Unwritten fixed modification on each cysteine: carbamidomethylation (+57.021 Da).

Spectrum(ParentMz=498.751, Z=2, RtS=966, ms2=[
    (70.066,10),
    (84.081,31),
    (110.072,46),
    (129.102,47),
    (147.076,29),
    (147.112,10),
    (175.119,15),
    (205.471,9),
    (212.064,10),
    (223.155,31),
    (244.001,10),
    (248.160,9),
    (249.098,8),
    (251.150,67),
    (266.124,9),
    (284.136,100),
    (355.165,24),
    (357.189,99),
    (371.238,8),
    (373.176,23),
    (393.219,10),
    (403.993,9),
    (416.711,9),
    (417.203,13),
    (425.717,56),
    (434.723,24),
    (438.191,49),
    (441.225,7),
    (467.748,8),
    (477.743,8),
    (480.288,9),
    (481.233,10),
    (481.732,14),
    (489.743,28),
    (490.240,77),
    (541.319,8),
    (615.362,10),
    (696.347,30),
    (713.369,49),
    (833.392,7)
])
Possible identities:
  RRVEGDHQ (fairly confident, 90%)
Theoretical neutral mass: 995.4897 Da
Intensity explained: 54%
From protein: Tropomodulin-3 (TMOD3, Q9NYL9)
Taxon: Homo sapiens
Measured neutral mass: 995.487 Da
Identified fragments: imm. H = 110.072 | y1 = 147.076 | y2-18 = 266.124 | y2 = 284.136 | b6^2 = 357.189 | b7-18^2 = 416.711 | b7-17^2 = 417.203 | b7^2 = 425.717 | prec-18^2 = 489.743 | prec-17^2 = 490.240 | b4 = 541.319 | b6-17 = 696.347 | b6 = 713.369

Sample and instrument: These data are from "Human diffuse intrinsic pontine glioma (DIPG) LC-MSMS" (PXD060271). organism=Homo sapiens. Peptides were generated by digestion with trypsin. The fragmentation method was HCD, and the measurements were made on Q Exactive HF.